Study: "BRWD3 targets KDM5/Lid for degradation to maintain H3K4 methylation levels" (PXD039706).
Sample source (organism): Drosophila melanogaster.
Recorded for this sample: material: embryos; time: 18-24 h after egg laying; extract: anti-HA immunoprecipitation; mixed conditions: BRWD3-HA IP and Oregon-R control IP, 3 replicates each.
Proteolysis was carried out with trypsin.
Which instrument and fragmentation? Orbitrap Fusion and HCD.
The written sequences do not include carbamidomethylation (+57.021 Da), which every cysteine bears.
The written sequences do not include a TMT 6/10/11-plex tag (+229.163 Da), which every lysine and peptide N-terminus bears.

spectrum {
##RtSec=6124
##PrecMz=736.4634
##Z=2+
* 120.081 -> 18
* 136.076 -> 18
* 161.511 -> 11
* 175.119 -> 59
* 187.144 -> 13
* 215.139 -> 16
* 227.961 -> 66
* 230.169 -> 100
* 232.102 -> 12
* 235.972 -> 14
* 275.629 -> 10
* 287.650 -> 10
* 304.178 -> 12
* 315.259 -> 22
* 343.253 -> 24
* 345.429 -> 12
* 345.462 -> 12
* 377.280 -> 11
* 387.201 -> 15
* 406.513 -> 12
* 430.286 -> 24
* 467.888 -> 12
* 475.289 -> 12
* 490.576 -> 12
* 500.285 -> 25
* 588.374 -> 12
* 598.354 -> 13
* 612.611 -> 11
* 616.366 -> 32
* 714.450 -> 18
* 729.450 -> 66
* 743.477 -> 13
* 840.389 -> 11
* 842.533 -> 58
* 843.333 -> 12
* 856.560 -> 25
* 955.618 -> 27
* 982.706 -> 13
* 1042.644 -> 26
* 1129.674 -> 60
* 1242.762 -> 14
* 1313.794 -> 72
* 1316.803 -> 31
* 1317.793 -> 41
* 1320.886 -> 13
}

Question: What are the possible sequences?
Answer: {"LSWLLLQTLR": "firm, 99%"}

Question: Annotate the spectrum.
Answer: 175.119 -> y1; 743.477 -> y6; 856.560 -> y7; 1042.644 -> y8; 1129.674 -> y9; 343.253 -> b1; 430.286 -> b2; 616.366 -> b3; 729.450 -> b4; 842.533 -> b5; 955.618 -> b6; 500.285 -> y4-NH3; 598.354 -> b3-H2O; 315.259 -> a1; 588.374 -> a3; 187.144 -> int(TL-CO); 215.139 -> int(TL); 387.201 -> int(SWL); 230.169 -> whole tag

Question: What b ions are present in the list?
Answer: b1, b2, b3, b4, b5 and b6.

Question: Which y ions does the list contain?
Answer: y1, y6, y7, y8 and y9.

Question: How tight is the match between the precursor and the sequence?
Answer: The computed m/z is 736.4635; the error is therefore -0.2 ppm.